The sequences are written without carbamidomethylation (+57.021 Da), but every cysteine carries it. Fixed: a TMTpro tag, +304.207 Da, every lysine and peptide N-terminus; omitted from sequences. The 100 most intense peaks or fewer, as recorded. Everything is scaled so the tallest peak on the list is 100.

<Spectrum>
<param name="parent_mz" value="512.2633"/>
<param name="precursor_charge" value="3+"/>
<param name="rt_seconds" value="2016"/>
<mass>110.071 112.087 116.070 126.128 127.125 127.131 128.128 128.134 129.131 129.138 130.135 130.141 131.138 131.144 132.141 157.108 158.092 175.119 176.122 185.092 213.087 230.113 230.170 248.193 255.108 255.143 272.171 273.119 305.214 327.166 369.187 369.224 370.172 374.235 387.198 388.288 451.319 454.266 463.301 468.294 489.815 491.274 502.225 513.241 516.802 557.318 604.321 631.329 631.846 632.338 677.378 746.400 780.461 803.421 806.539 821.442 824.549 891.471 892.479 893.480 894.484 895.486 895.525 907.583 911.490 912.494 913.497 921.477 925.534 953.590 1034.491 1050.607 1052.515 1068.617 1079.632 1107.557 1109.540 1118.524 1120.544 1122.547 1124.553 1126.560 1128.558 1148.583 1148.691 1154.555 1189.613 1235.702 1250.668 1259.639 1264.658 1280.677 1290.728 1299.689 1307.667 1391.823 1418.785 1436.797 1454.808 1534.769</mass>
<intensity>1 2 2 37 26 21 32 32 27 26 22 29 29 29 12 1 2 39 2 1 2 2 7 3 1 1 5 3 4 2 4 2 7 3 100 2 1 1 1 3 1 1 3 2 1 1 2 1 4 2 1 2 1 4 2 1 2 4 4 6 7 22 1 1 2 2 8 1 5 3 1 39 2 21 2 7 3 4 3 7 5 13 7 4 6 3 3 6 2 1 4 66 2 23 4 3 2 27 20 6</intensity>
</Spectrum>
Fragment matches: y1 +R 175.119, y3 +PD 387.198, y4 +D 502.225, b4 1148.583, y1-H2O 157.108, y1-NH3 158.092, y2-NH3 273.119, y3-H2O 369.187, y3-NH3 370.172, b2-H3PO4 806.539, b3-H3PO4++ 468.294, b4-H3PO4 1050.607, b6-H3PO4++ 631.846, parent 1534.769, int(KED) 677.378, imm(R-NH3) 112.087, tag ion 305.214, reporter 126.128, reporter 127.125, reporter 127.131, reporter 128.128, reporter 128.134, reporter 129.131, reporter 129.138, reporter 130.135, reporter 130.141, reporter 131.138, reporter 131.144, reporter 132.141, y1 13C 176.122
Match: S(+79.97)KEDPDR - very high, 99%
PTMs: phosphorylation on S1
Formula: C49[13C]14H106N13[15N]4O24P
Calculated mass: 1533.7685 Da
Backbone bonds with an ion: 3 of 6
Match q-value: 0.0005
Species: Mus musculus

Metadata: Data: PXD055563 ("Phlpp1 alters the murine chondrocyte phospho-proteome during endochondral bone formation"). The sample comes from Mus musculus. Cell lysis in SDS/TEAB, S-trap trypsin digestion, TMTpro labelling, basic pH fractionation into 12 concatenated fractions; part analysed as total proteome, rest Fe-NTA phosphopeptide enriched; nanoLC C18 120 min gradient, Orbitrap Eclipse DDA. Sample conditions: material: chondrocytes; extract: phosphopeptide enriched (Fe-NTA); fraction: 12. The sample was digested using trypsin.